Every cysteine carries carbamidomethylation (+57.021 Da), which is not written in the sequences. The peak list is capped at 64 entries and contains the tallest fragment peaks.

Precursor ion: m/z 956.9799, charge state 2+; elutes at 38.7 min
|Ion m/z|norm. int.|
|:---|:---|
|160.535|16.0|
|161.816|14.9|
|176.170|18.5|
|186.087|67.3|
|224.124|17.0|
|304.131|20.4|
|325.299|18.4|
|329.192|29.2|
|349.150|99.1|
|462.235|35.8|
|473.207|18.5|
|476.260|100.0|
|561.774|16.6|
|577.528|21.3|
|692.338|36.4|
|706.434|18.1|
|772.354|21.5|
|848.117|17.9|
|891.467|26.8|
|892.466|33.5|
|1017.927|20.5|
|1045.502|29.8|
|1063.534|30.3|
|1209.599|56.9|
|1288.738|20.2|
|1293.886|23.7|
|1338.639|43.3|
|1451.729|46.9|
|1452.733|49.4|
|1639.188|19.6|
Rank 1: ANYILEFQNKTDFPGR
Confidence: almost certain, 99%
Modified residues: none
Chemical formula: C87H129N23O26
Mass error: -1.4 ppm
Intensity explained: 60%
Precursor neutral mass: 1911.945 Da
Order not fixed by the main ion series: A1-N2, F7-K10, T11-D12, P14-R16
What each peak is: y4 (476.260) | b3 (349.150) | b2 (186.087) | y10 (1209.599) | y12 M+1 (1452.733) | y12 (1451.729) | y11 (1338.639) | y6 (692.338) | b4 (462.235) | y9-NH3 (1045.502) | y3 (329.192)

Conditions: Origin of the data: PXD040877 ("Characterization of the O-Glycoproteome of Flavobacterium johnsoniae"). The sample derives from Flavobacterium johnsoniae UW101. Sample conditions: strain: UW101; extract: SDS-PAGE gel bands, trypsin digest. Digest: trypsin. Recorded on Orbitrap Fusion Lumos.